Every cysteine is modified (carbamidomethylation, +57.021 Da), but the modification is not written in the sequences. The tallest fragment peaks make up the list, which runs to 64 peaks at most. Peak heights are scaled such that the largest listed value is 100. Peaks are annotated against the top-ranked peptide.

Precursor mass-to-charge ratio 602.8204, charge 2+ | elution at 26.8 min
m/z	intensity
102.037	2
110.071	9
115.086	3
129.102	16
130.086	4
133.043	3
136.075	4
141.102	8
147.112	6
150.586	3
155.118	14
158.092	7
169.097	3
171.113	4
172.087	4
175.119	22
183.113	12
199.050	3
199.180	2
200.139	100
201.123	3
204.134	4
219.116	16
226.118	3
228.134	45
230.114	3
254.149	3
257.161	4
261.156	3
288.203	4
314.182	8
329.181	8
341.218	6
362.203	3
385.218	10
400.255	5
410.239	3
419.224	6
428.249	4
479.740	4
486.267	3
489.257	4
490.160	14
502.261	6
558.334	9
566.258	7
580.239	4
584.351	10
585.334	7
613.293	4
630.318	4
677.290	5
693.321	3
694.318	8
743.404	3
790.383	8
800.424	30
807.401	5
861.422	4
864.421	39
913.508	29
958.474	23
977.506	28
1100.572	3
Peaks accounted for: y1 +K 147.112, y2 +N 261.156, y3 +T 362.203, y4 +G 419.224, y5 +M(+15.99) 566.258, y6 +Q 694.318, y7 +L 807.401, y8 +G 864.421, y9 +I 977.506, y9++ 489.257, b2 +NI 228.134, b3 +I 341.218, y1-H2O 129.102, y1-NH3 130.086, y5-CH4SO 502.261, y6-CH4SO 630.318, y6-NH3 677.290, y7-CH4SO 743.404, y8-CH4SO 800.424, y9-CH4SO 913.508, a2 200.139, internal IG 171.113
Top hit: NIIGLQM(+15.99)GTNK, firm
Molecular formula: C50H89N15O17S; Error: -1.6 ppm; Explained intensity: 57%; Backbone bonds with an ion: 9 of 10; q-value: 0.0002; From protein: Calponin-1 (CNN1, P51911); Organism: Homo sapiens; Observed mass: 1203.626 Da; Order not shown by the fragments: N1-I2

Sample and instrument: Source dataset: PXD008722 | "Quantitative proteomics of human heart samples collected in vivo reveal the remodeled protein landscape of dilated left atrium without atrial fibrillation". Species of origin: Homo sapiens. Sample details: material: right atrium biopsy; clinical group: mitral valve regurgitation; fraction: 3. The sample was digested using trypsin. Peptides were fragmented with HCD and the spectra were recorded on Q Exactive.